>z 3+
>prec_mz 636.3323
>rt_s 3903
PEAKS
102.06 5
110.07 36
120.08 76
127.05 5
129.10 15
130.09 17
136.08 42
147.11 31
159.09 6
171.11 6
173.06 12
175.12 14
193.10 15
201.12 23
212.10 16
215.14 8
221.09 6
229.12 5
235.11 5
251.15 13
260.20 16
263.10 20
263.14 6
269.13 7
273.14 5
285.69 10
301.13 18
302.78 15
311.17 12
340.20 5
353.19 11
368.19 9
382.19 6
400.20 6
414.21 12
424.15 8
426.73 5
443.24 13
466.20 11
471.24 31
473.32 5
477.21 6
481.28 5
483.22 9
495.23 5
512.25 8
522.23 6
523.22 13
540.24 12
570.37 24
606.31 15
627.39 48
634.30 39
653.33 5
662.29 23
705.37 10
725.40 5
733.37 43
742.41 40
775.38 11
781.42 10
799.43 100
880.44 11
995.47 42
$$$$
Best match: GYIHYVFDLGN[+0.9840]GPNVIK - 99%
Mods: deamidation on N11; Calculated monoisotopic mass: 1905.9625 Da; Precursor error: +6.6 ppm; Explained intensity: 80%; Bonds covered: 13 of 16; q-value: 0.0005; Measured neutral mass: 1905.975 Da
Peaks accounted for: 110.07 -> immonium H | 120.08 -> immonium F | 129.10 -> y1-H2O | 130.09 -> y1-NH3 | 136.08 -> immonium Y | 147.11 -> y1 | 171.11 -> int LG | 173.06 -> int GN[+0.9840] | 193.10 -> a2 | 201.12 -> int DL-CO | 212.10 -> int PN | 221.09 -> b2 | 229.12 -> int DL | 235.11 -> int FD-CO | 251.15 -> int IH | 260.20 -> y2 | 263.10 -> int FD | 263.14 -> int YV | 269.13 -> int GPN | 273.14 -> int HY-CO | 285.69 -> y5^2+ | 301.13 -> int HY | 311.17 -> int PNV | 368.19 -> int GPNV | 400.20 -> int HYV | 414.21 -> int YIH | 443.24 -> a4 | 471.24 -> b4 | 473.32 -> y4 | 570.37 -> y5 | 606.31 -> a5 | 627.39 -> y6 | 634.30 -> b5 | 705.37 -> a6 | 733.37 -> b6 | 742.41 -> y7 | 799.43 -> y8 | 880.44 -> b7 | 995.47 -> b8

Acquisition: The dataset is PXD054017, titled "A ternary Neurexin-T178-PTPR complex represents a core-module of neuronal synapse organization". The study's record names Mus musculus and Rattus norvegicus. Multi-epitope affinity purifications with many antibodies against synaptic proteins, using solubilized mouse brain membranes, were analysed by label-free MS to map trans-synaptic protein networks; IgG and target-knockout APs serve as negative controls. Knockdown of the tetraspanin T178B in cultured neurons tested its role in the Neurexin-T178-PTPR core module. The protease here was trypsin. The fragmentation method was HCD.